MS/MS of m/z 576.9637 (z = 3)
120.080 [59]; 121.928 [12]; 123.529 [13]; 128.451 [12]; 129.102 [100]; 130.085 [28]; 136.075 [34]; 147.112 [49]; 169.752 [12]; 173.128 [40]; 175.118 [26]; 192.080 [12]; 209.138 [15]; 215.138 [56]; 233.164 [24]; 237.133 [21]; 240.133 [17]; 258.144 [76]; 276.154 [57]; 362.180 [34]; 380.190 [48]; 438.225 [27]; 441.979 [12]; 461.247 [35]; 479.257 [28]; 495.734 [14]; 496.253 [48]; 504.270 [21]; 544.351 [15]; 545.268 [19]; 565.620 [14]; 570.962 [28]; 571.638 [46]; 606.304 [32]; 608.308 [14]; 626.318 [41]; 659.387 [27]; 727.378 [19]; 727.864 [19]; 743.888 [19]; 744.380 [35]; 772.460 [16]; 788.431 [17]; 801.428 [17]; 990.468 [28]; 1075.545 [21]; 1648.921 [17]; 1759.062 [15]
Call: EIHVFIDNEKLDEK
Probability correct: 99%
PTMs: none; Formula: C77H121N19O26; Precursor mass error: -2.2 ppm; Intensity explained: 66%; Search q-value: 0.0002; Protein match: Xaa-Pro aminopeptidase app-1 (app-1, O44750); Residues: 234-247; Protein's organism: Caenorhabditis elegans; Residues the ladder does not order: E1-I2, N8-K10, L11-D12
Marked peaks:
120.080 [59] <imm F>; 121.928 [12] <unknown>; 123.529 [13] <unknown>; 128.451 [12] <unknown>; 129.102 [100] <y1-H2O>; 130.085 [28] <y1-NH3>; 136.075 [34] <unknown>; 147.112 [49] <y1>; 169.752 [12] <unknown>; 173.128 [40] <unknown>; 175.118 [26] <unknown>; 192.080 [12] <unknown>; 209.138 [15] <internal-HV-CO>; 215.138 [56] <a2>; 233.164 [24] <unknown>; 237.133 [21] <internal-HV>; 240.133 [17] <b4^2>; 258.144 [76] <y2-H2O>; 276.154 [57] <y2>; 362.180 [34] <b3-H2O>; 380.190 [48] <b3>; 438.225 [27] <y7^2>; 441.979 [12] <unknown>; 461.247 [35] <b4-H2O>; 479.257 [28] <b4>; 495.734 [14] <y8^2>; 496.253 [48] <y12^3>; 504.270 [21] <y4>; 544.351 [15] <unknown>; 545.268 [19] <unknown>; 565.620 [14] <unknown>; 570.962 [28] <p-H2O^3>; 571.638 [46] <unknown>; 606.304 [32] <unknown>; 608.308 [14] <b5-H2O>; 626.318 [41] <b5>; 659.387 [27] <unknown>; 727.378 [19] <b12^2>; 727.864 [19] <unknown>; 743.888 [19] <y12^2>; 744.380 [35] <y6-NH3>; 772.460 [16] <unknown>; 788.431 [17] <unknown>; 801.428 [17] <unknown>; 990.468 [28] <y8>; 1075.545 [21] <unknown>; 1648.921 [17] <unknown>; 1759.062 [15] <unknown>

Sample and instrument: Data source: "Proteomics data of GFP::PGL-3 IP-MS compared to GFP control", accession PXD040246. The material is from Caenorhabditis elegans. The proteins had been digested by trypsin. Instrument: Orbitrap Exploris 480; fragmentation: HCD.